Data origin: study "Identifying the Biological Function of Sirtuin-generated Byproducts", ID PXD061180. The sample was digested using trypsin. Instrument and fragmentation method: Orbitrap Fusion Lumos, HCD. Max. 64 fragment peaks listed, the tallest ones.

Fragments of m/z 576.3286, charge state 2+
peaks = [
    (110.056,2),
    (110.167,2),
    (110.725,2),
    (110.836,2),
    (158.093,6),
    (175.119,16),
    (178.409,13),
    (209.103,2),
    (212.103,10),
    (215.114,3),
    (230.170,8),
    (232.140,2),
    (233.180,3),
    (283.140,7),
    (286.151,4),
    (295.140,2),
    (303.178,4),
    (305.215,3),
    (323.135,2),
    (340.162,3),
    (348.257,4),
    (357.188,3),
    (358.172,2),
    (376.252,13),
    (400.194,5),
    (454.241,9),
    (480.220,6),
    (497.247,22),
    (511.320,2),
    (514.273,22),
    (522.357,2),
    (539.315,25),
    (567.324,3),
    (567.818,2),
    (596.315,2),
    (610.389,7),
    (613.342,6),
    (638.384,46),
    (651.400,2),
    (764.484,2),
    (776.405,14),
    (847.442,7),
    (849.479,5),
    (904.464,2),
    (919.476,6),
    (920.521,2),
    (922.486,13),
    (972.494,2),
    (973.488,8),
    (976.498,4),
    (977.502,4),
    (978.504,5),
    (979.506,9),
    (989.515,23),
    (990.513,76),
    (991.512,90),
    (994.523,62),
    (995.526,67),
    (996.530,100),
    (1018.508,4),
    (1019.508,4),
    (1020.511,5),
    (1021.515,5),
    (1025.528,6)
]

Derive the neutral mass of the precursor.
Take the m/z, subtract 1.00728, multiply what remains by 2, and you get 1150.643 Da.

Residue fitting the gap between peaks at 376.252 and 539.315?
Measured gap 163.063 versus residue mass 163.063: a match to tyrosine (Y).

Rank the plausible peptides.
[TMTpro]-AYVPNAGR
Probability correct: 99%
Close rivals: none

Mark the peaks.
y1-NH3 (158.093); y1 (175.119); y2-NH3 (215.114); y2 (232.140); int PNA (283.140); y3-NH3 (286.151); y3 (303.178); intact tag (305.215); int PNAG (340.162); a1 (348.257); b1 (376.252); y4-NH3 (400.194); y5-NH3 (497.247); a2 (511.320); y5 (514.273); b2 (539.315); prec-H2O++ (567.324); prec-NH3++ (567.818); y6-NH3 (596.315); a3 (610.389); y6 (613.342); b3 (638.384); y7 (776.405); b5 (849.479); b6 (920.521)

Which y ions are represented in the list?
y1, y2, y3, y5, y6 and y7.

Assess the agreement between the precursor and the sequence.
Against the calculated m/z of 576.3282, the error is +0.6 ppm.